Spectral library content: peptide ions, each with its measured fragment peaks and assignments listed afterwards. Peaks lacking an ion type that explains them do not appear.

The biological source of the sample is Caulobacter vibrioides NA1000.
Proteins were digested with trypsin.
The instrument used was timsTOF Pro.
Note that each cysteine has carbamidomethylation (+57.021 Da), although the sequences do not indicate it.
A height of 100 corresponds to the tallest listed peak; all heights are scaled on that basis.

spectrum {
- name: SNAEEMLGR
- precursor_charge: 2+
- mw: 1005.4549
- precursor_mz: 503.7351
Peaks
202.085; I=3 [b2]
232.138; I=6 [y2]
256.093; I=4 [b3-NH3]
273.119; I=8 [b3]
328.198; I=3 [y3-NH3]
330.129; I=5 [internal AEE]
345.223; I=14 [y3]
384.151; I=3 [b4-H2O]
385.136; I=13 [b4-NH3]
390.132; I=2 [internal EEM]
402.163; I=2 [b4]
476.264; I=46 [y4]
494.733; I=2 [parent-H2O^2+]
514.184; I=6 [b5-NH3]
531.206; I=2 [b5]
587.297; I=16 [y5-H2O]
605.306; I=100 [y5]
716.339; I=9 [y6-H2O]
734.350; I=73 [y6]
787.380; I=3 [y7-H2O]
805.387; I=82 [y7]
902.411; I=5 [y8-NH3]
919.435; I=3 [y8]
}
Probability: 0.99

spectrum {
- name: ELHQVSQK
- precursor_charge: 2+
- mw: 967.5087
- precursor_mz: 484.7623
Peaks
215.137; I=9 [a2]
258.143; I=8 [y2-NH3]
266.122; I=7 [internal HQ]
362.183; I=28 [b3-H2O]
362.203; I=21 [y3]
365.195; I=11 [internal HQV]
379.206; I=10 [internal LHQ]
380.192; I=32 [b3]
443.222; I=6 [internal QVSQ]
461.271; I=25 [y4]
490.242; I=33 [b4-H2O]
508.251; I=23 [b4]
571.321; I=11 [y5-H2O]
572.307; I=14 [y5-NH3]
589.312; I=21 [b5-H2O]
589.329; I=39 [y5]
607.321; I=16 [b5]
676.343; I=22 [b6-H2O]
694.354; I=10 [b6]
708.373; I=7 [y6-H2O]
726.390; I=100 [y6]
805.388; I=7 [b7-NH3]
839.472; I=16 [y7]
968.516; I=48 [parent]
}
Probability: 0.99

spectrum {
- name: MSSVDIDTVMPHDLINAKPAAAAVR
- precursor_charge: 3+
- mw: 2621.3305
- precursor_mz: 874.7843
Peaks
288.100; I=2 [b3-H2O]
306.110; I=1 [b3]
377.185; I=1 [a4]
387.169; I=2 [b4-H2O]
389.166; I=1 [internal SSVD]
405.178; I=1 [b4]
520.206; I=4 [b5]
605.300; I=1 [a6]
615.283; I=2 [b6-H2O]
633.290; I=3 [b6]
655.389; I=7 [y7]
748.320; I=2 [b7]
783.484; I=1 [y8]
854.522; I=1 [y9]
868.784; I=2 [parent-H2O^3+]
948.440; I=2 [b9]
1446.823; I=1 [y14]
1543.873; I=13 [y15]
1674.915; I=10 [y16]
1773.983; I=5 [y17]
1875.032; I=5 [y18]
1967.957; I=2 [b18]
1990.057; I=17 [y19]
2103.140; I=7 [y20]
2218.166; I=14 [y21]
2317.229; I=3 [y22]
2622.340; I=100 [parent]
}
Probability: 0.99

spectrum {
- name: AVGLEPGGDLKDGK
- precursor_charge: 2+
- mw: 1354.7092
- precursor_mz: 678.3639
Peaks
228.136; I=6 [b3]
313.223; I=10 [a4]
319.160; I=7 [y3]
341.220; I=30 [b4]
429.242; I=4 [y4-H2O]
440.217; I=6 [internal PGGDL]
442.266; I=13 [a5]
447.261; I=7 [y4]
452.250; I=4 [b5-H2O]
470.261; I=28 [b5]
499.249; I=6 [y10-H2O^2+]
567.313; I=18 [b6]
568.308; I=7 [internal PGGDLK]
593.309; I=19 [y12^2+]
669.346; I=5 [parent-H2O^2+]
869.446; I=6 [y9-NH3]
886.462; I=100 [y9]
997.493; I=10 [y10-H2O]
1015.501; I=39 [y10]
1185.618; I=8 [y12]
}
Probability: 0.99